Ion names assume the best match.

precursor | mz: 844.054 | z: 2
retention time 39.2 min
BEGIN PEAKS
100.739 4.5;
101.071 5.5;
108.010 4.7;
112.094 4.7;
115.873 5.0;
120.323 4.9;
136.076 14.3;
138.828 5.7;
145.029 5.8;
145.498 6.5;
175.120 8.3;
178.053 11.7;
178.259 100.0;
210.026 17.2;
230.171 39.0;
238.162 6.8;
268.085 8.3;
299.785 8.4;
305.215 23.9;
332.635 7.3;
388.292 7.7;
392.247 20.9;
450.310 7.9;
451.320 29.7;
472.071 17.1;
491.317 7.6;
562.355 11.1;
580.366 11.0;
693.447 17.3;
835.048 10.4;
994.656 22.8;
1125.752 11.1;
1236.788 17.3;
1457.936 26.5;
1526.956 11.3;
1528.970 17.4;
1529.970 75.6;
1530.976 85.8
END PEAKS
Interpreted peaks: {"305.215": "whole tag", "392.247": "b1", "451.320": "y1", "491.317": "b2", "562.355": "b3", "580.366": "y2", "693.447": "y3", "835.048": "p-H2O 2+", "994.656": "b4", "1125.752": "y4", "1236.788": "b6"}
Peptide: [TMTpro]-SVAK[TMTpro]LEK[TMTpro]
Reliability: 99%
Elemental formula: C58[13C]21H138N12[15N]6O20 | Theoretical neutral mass: 1686.0861 Da | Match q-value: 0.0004 | Stretches of unproven order: none

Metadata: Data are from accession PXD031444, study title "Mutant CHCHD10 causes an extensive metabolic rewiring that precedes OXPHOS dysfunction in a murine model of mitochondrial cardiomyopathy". Source species: Mus musculus. The sample: material: heart. Protein digestion was performed with trypsin. MS/MS on Orbitrap Fusion Lumos, fragmentation by HCD.